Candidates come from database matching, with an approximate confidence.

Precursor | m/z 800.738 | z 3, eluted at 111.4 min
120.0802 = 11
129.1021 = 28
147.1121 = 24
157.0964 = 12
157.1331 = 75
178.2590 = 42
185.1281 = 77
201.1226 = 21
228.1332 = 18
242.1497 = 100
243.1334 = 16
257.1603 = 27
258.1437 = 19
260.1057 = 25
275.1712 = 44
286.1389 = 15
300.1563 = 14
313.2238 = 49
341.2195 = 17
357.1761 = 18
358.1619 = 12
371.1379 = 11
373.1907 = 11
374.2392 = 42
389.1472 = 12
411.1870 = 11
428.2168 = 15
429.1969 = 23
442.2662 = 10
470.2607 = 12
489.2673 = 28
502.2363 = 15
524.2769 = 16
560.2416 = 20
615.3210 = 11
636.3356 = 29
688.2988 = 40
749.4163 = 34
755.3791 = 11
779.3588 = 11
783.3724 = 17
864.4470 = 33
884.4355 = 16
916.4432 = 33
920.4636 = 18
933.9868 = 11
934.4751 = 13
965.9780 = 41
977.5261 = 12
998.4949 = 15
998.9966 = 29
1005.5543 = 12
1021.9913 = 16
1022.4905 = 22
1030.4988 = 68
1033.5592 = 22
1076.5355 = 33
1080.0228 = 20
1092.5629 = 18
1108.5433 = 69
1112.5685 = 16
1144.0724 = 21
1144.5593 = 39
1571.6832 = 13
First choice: LAGVEVSELIQM[+15.9949]DLDLFDVQK with a sodium ion in place of a proton (+21.982 Da); the site is not settled
Assignment confidence: 0.90
Observed mass: 2399.192 Da
Fragment matches: F immonium = 120.08; y1-H2O = 129.10; y1 = 147.11; int(GV) = 157.10; a2 = 157.13; b2 = 185.13; int(VQ) = 228.13; b3 = 242.15; y2-H2O = 257.16; y2-NH3 = 258.14; y2 = 275.17; int(GVE) = 286.14; a4 = 313.22; b4 = 341.22; int(AGVE) = 357.18; y3 = 374.24; a5 = 442.27; b5 = 470.26; y4 = 489.27; y5 = 636.34; y6 = 749.42; y7 = 864.45; y15(2+) = 916.44; b9 = 920.46; y16(2+) = 965.98; y8 = 977.53; y17-CH4SO(2+) = 998.49; y17-CH4SO(2+) M+1 = 999.00; a10 = 1005.55; y17-NH3(2+) = 1021.99; y17-NH3(2+) M+1 = 1022.49; y17(2+) = 1030.50; b10 = 1033.56; y18(2+) = 1080.02; y9 = 1092.56; y19(2+) = 1108.54; y20(2+) = 1144.07

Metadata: Conditions of this sample: organism: Saccharomyces cerevisiae. Proteins were digested with trypsin. Fragmentation was carried out by HCD.